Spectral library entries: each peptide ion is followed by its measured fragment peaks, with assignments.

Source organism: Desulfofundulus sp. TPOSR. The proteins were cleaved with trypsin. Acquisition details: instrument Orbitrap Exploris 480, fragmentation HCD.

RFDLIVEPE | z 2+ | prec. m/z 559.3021
102.06, 27 = imm(E)
104.05, 5
110.07, 6
120.08, 8 = imm(F)
129.10, 16
130.05, 7 = y1-H2O
136.08, 21
137.95, 5
143.12, 5
147.08, 11
148.06, 9 = y1
150.06, 7
151.09, 5
155.12, 4
157.13, 5
175.12, 10
200.14, 21
201.09, 4
209.09, 5
215.11, 4
245.11, 100 = y2
278.12, 5
315.70, 5
345.23, 5
402.24, 22
419.21, 8 = b3
428.25, 4
473.29, 30
506.63, 5
517.31, 26
525.28, 6
525.82, 6
532.29, 12 = b4
534.62, 4
540.29, 5
542.62, 4
544.33, 22
548.29, 5
548.63, 5
582.35, 5
610.85, 6
617.38, 4 = a5
619.33, 5
630.39, 17
645.38, 20 = b5
646.87, 11
654.86, 8
668.38, 20
673.37, 10
681.37, 5
699.40, 6 = y6
711.39, 23
716.44, 9
716.89, 7
717.38, 4
725.89, 65
730.88, 5
744.44, 26 = b6
746.90, 22
768.44, 6
773.43, 5
782.43, 26
787.43, 16
825.50, 6
829.50, 4
838.46, 5
845.49, 35 = a7
854.48, 8
856.46, 5 = b7-NH3
867.44, 5
873.48, 78 = b7
880.50, 6
Estimated confidence: secure, 99%

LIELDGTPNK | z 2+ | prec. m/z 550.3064
101.07, 8
102.05, 4 = imm(E)
104.05, 3
110.07, 3
120.08, 6
129.10, 19 = y1-H2O
129.41, 3
130.07, 4
130.09, 3 = y1-NH3
132.10, 10
136.08, 18
143.12, 4
147.11, 4 = y1
157.13, 4
175.12, 6
185.13, 5
185.17, 3
189.13, 3
197.13, 5
199.18, 100 = a2
199.21, 5
212.10, 5 = internal PN
215.14, 9 = internal IE-CO
224.14, 3
227.18, 36 = b2
230.12, 5
243.14, 9 = internal IE
261.16, 3 = y2
295.17, 6
299.17, 6
314.15, 3
317.18, 3
335.17, 4
340.20, 4 = y3-H2O
341.19, 9 = y3-NH3
356.22, 13 = b3
358.21, 56 = y3
402.69, 4
407.72, 7
447.72, 4
458.24, 7
459.26, 3 = y4
470.22, 5
484.73, 4
498.27, 6 = y5-H2O
501.24, 4
516.29, 19 = y5
541.30, 5 = prec-H2O²⁺
544.26, 4
613.30, 4 = y6-H2O
627.37, 4
631.31, 26 = y6
652.31, 6
655.32, 3
662.29, 4
669.33, 17
687.38, 5
717.37, 4
726.38, 4 = y7-H2O
744.39, 31 = y7
754.43, 7
765.40, 5
782.42, 17
804.36, 5
814.43, 8
815.47, 4
855.43, 20 = y8-H2O
873.44, 84 = y8
911.44, 3
968.46, 3
986.52, 11 = y9
Estimated confidence: secure, 99%

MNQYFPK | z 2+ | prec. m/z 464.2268
101.07, 68 = imm(Q)
101.08, 2
102.06, 2
104.05, 41 = imm(M)
110.07, 3
112.09, 2
120.08, 8 = imm(F)
127.09, 2
129.07, 25
129.08, 2
129.10, 18 = y1-H2O
130.09, 3 = y1-NH3
136.08, 12 = imm(Y)
141.07, 2
143.12, 3
146.09, 5
147.11, 9 = y1
150.06, 2
155.08, 2
157.13, 4
159.09, 1
165.05, 1
171.11, 3
173.08, 2
175.12, 20
182.08, 6
187.09, 2
193.10, 2
196.15, 2
197.13, 5
200.11, 3
201.07, 6
214.16, 6
217.12, 5
218.10, 2 = a2
226.08, 2
226.16, 4 = y2-H2O
229.07, 5 = b2-NH3
229.13, 5
239.10, 3
242.15, 2
243.11, 7
244.17, 34 = y2
246.09, 5 = b2
257.13, 37
263.12, 2
271.18, 2
284.20, 2
325.19, 3
339.17, 2
342.22, 2
343.68, 10
344.12, 2
370.17, 11
371.18, 2
372.12, 2
374.15, 3 = b3
381.68, 2
383.67, 3
387.20, 37
389.15, 3
390.72, 17
391.23, 19 = y3
392.24, 2
401.22, 3
406.18, 7 = internal NQY
422.74, 2
427.23, 2
439.20, 4 = internal QYF
447.63, 1
454.75, 4
455.25, 4
475.17, 2
492.19, 2
500.29, 12
553.25, 2 = internal NQYF
554.30, 6 = y4
557.31, 100
573.34, 2
589.30, 8
597.32, 1
664.36, 4
665.33, 6 = y5-NH3
669.34, 2
670.39, 54
672.41, 3
680.34, 7
682.36, 11 = y5
683.37, 2
686.35, 9
710.41, 5
742.31, 3
762.35, 3
779.38, 9 = y6-NH3
780.39, 3
781.42, 13
796.41, 21 = y6
798.45, 6
807.39, 2
845.46, 2
Estimated confidence: secure, 99%

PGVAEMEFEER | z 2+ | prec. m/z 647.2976
102.06, 16 = imm(E)
104.05, 9 = imm(M)
110.07, 7
113.07, 33
119.69, 6
120.08, 10 = imm(F)
127.09, 13 = a2
129.10, 23
136.05, 6
136.08, 37
136.09, 7
143.12, 10 = internal VA-CO
155.08, 91 = b2
155.10, 9
161.08, 22
165.06, 18
171.11, 14 = internal VA
173.09, 8 = internal AE-CO
173.73, 5
175.12, 33 = y1
182.08, 77
189.07, 11
201.09, 12 = internal AE
207.09, 15
226.16, 17 = a3
249.13, 8
253.09, 6
253.12, 28
254.15, 45 = b3
258.44, 6
285.95, 6
289.13, 8
304.10, 22
304.17, 22 = y2
325.19, 17 = b4
356.42, 6
375.13, 8
378.72, 6
388.21, 7
405.24, 13
435.20, 7
437.05, 6
454.23, 11 = b5
489.58, 8
547.84, 10
580.28, 18 = y4
589.27, 7
620.34, 12
620.67, 7
630.33, 10
642.31, 7
706.31, 13
709.33, 21 = y5
724.33, 6
733.63, 7
772.40, 7
773.40, 9
774.43, 7
795.36, 9
800.92, 9
840.36, 52 = y6
876.42, 7
886.50, 9
969.40, 56 = y7
1016.55, 12
1040.44, 100 = y8
1085.54, 8
1086.54, 9
1139.53, 22 = y9
1196.54, 64 = y10
Estimated confidence: secure, 99%

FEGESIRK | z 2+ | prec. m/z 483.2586
102.06, 4 = imm(E)
120.08, 70 = imm(F)
129.10, 2 = y1-H2O
147.11, 2 = y1
186.09, 4
187.07, 1 = internal EG
231.11, 1
249.12, 50 = a2
277.12, 21 = b2
303.22, 2 = y2
334.14, 4 = b3
345.20, 8 = y6²⁺
375.24, 2
391.72, 1
400.72, 9 = y7-H2O²⁺
409.72, 6 = y7²⁺
416.30, 1 = y3
443.74, 3
465.25, 5
465.74, 2
474.25, 2 = prec-H2O²⁺
486.31, 1 = y4-NH3
503.33, 14 = y4
503.42, 1
543.29, 3
561.30, 13
632.37, 7 = y5
654.35, 1
671.38, 3
672.37, 5 = y6-NH3
689.40, 100 = y6
708.34, 1
800.43, 6 = y7-H2O
801.42, 2
818.44, 30 = y7
837.42, 3
Estimated confidence: secure, 99%